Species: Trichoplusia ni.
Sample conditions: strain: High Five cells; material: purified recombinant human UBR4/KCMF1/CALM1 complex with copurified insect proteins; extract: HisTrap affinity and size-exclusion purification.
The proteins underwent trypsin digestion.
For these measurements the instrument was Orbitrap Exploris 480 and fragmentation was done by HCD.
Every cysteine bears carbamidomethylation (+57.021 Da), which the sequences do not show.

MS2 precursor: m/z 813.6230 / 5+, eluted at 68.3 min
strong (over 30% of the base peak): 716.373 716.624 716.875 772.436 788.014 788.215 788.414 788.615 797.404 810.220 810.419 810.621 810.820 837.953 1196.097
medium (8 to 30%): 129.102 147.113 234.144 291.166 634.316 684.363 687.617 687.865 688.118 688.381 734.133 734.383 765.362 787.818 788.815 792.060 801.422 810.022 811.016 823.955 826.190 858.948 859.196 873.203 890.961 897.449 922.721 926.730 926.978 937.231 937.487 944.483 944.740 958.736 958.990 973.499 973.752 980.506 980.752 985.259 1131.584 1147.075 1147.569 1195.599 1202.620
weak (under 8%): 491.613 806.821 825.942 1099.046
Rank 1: EHRAPRPHLAPLPAMPPPPERRQDDAPLGVMGAGSAGSK [90%]
Mods: none | Intensity explained: 51% | Protein match: Ataxin-2-like protein (LOC113495904, A0A7E5VQT9) | Taxon: Trichoplusia ni | Observed mass: 4063.079 Da | Stretches of unproven order: H2-P13, P17-D25, P27-V30, G32-A36
Peak labels:
y1: 147.11
y2: 234.14
y3: 291.17
y8: 634.32
y9: 765.36
y13: 1131.58
y14: 1202.62
y23(2+): 1147.08
y24(2+): 1195.60
y24(3+): 797.40
y38(5+): 787.82
b13(3+): 491.61
b14(2+): 772.44
b15(2+): 837.95
y1-H2O: 129.10
precursor-H2O(5+): 810.02
precursor-NH3(5+): 810.22
y38(5+) iso1: 788.01
y38(5+) iso2: 788.22
y38(5+) iso3: 788.41
precursor-NH3(5+) iso1: 810.42
precursor-NH3(5+) iso2: 810.62
precursor-NH3(5+) iso3: 810.82
y23(2+) iso1: 1147.57
y24(2+) iso1: 1196.10